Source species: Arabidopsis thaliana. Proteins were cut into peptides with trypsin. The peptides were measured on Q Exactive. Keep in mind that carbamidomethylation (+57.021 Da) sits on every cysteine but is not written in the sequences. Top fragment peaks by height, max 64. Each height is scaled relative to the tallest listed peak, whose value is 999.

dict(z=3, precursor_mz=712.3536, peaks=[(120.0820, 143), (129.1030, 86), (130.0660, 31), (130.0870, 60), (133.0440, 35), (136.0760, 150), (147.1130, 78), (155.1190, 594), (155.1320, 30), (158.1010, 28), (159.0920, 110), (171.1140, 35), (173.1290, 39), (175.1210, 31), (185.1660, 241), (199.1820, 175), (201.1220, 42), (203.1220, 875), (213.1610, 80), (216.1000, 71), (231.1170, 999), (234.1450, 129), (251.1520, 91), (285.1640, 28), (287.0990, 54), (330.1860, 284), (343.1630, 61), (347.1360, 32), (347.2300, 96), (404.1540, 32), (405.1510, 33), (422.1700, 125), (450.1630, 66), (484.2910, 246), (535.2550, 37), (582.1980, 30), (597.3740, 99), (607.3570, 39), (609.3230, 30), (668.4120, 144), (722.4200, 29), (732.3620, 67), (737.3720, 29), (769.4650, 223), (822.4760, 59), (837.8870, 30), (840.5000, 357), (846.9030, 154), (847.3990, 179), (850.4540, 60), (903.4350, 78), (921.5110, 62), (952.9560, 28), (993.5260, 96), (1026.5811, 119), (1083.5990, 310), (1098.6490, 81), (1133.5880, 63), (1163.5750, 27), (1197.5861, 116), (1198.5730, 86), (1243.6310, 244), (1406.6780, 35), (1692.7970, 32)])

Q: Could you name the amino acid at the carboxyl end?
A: It is lysine (K).

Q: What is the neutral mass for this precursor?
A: First m/z − 1.00728, then × 3: 2134.039 Da.

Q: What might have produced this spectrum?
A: VMVIGGDGYCGWATALHLSK, 99%

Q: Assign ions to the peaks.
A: 129.1030 (y1-H2O) | 130.0870 (y1-NH3) | 133.0440 (immonium C(cam)) | 136.0760 (immonium Y) | 147.1130 (y1) | 159.0920 (immonium W) | 171.1140 (internal IG) | 185.1660 (internal VI-CO) | 203.1220 (a2) | 213.1610 (internal VI) | 231.1170 (b2) | 234.1450 (y2) | 251.1520 (internal LH) | 287.0990 (internal GGDG) | 330.1860 (b3) | 343.1630 (internal IGGD) | 347.2300 (y3) | 484.2910 (y4) | 597.3740 (y5) | 668.4120 (y6) | 732.3620 (y13++) | 769.4650 (y7) | 822.4760 (y8-H2O) | 837.8870 (y16-H2O++) | 840.5000 (y8) | 846.9030 (y16++) | 847.3990 (y16++ 13C) | 903.4350 (y17++) | 952.9560 (y18++) | 1026.5811 (y9) | 1083.5990 (y10) | 1243.6310 (y11) | 1406.6780 (y12) | 1692.7970 (y16)

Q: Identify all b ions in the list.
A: b2 and b3.

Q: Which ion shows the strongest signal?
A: m/z 231.1170 = b2; the first 2 residues (VM), charge 1+.

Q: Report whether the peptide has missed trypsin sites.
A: No site was missed.